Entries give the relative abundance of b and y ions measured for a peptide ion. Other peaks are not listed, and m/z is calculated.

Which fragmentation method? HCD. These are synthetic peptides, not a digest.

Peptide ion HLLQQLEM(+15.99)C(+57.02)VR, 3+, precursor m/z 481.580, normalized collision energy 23
175.119 (11) <y1>
246.650 (15) <b4++>
251.150 (8) <b2>
274.187 (4) <y2>
291.130 (6) <y4++>
310.679 (35) <b5++>
355.652 (8) <y5++>
364.234 (14) <b3>
367.221 (15) <b6++>
412.194 (13) <y6++>
431.743 (4) <b7++>
434.218 (17) <y3>
476.223 (3) <y7++>
492.293 (39) <b4>
505.260 (4) <b8++>
581.253 (59) <y4>
620.352 (87) <b5>
710.296 (100) <y5>
733.436 (16) <b6>
823.380 (24) <y6>
862.478 (5) <b7>
951.439 (2) <y7>

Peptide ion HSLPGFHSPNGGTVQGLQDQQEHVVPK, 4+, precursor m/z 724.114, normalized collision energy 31
147.113 (15) <y1>
225.098 (33) <b2>
244.166 (100) <y2>
320.166 (4) <b6++>
338.182 (12) <b3>
343.234 (19) <y3>
388.696 (19) <b7++>
432.212 (22) <b8++>
604.307 (6) <y10++>
639.325 (21) <b6>
645.305 (19) <b13++>
689.360 (6) <y12++>
694.839 (4) <b14++>
708.404 (4) <y6>
758.868 (13) <b15++>
776.384 (6) <b7>
787.379 (21) <b16++>
818.051 (16) <b23+++>
843.921 (6) <b17++>
863.416 (7) <b8>
965.464 (4) <b19++>
1016.016 (4) <y19++>
1079.548 (19) <y9>
1207.607 (6) <y10>
1377.712 (4) <y12>

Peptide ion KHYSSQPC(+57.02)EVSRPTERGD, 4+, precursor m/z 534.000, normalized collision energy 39
134.045 (5) <y1>
191.066 (2) <y2>
258.632 (2) <b4++>
266.161 (10) <b2>
302.148 (1) <b5++>
337.659 (2) <y6++>
347.167 (5) <y3>
366.177 (2) <b6++>
414.704 (1) <b7++>
415.709 (2) <y7++>
429.224 (7) <b3>
459.225 (9) <y8++>
468.217 (21) <y12+++>
476.210 (1) <y4>
508.760 (25) <y9++>
516.257 (4) <b4>
573.281 (46) <y10++>
577.258 (2) <y5>
596.277 (2) <b15+++>
603.289 (5) <b5>
653.296 (63) <y11++>
674.310 (18) <y6>
701.823 (100) <y12++>
731.347 (7) <b6>
852.884 (1) <y15++>
1000.474 (2) <b17++>

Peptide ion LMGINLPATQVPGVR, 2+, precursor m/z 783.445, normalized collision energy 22
415.237 (7) <b4>
428.262 (20) <y4>
529.280 (7) <b5>
642.364 (33) <b6>
661.383 (7) <y13++>
924.526 (100) <y9>
1037.610 (7) <y10>
1151.653 (20) <y11>

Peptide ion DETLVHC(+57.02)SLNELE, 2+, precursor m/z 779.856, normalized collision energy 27
148.060 (43) <y1>
245.077 (25) <b2>
261.145 (81) <y2>
346.124 (21) <b3>
390.187 (6) <y3>
459.209 (11) <b4>
471.703 (2) <b8++>
504.230 (5) <y4>
528.245 (8) <b9++>
558.277 (7) <b5>
585.266 (29) <b10++>
617.314 (1) <y5>
649.788 (100) <b11++>
695.336 (10) <b6>
706.330 (6) <b12++>
855.367 (10) <b7>
942.399 (14) <b8>
1001.436 (7) <y8>
1055.483 (40) <b9>
1100.504 (4) <y9>
1169.526 (24) <b10>
1213.588 (3) <y10>
1298.568 (69) <b11>
1411.652 (4) <b12>

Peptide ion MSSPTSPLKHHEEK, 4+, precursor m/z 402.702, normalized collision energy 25
147.113 (8) <y1>
219.080 (6) <b2>
271.632 (6) <y4++>
276.155 (8) <y2>
306.112 (1) <b3>
339.854 (19) <y8+++>
340.162 (7) <y5++>
402.547 (8) <y10+++>
404.209 (4) <y6++>
405.198 (3) <y3>
434.898 (100) <y11+++>
460.751 (7) <y7++>
463.909 (14) <y12+++>
492.920 (4) <y13+++>
509.277 (47) <y8++>
542.257 (7) <y4>
552.793 (30) <y9++>
603.317 (27) <y10++>
651.844 (66) <y11++>
679.316 (10) <y5>
695.360 (3) <y12++>
807.411 (5) <y6>
920.495 (2) <y7>
1017.548 (3) <y8>

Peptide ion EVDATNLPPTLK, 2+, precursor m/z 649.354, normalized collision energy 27
147.113 (5) <y1>
229.118 (10) <b2>
260.197 (3) <y2>
344.145 (6) <b3>
361.245 (2) <y3>
415.182 (3) <b4>
442.266 (2) <y8++>
458.297 (9) <y4>
516.230 (2) <b5>
555.350 (100) <y5>
630.273 (2) <b6>
668.434 (16) <y6>
743.357 (6) <b7>
782.477 (26) <y7>
883.525 (30) <y8>
954.562 (10) <y9>
1069.589 (35) <y10>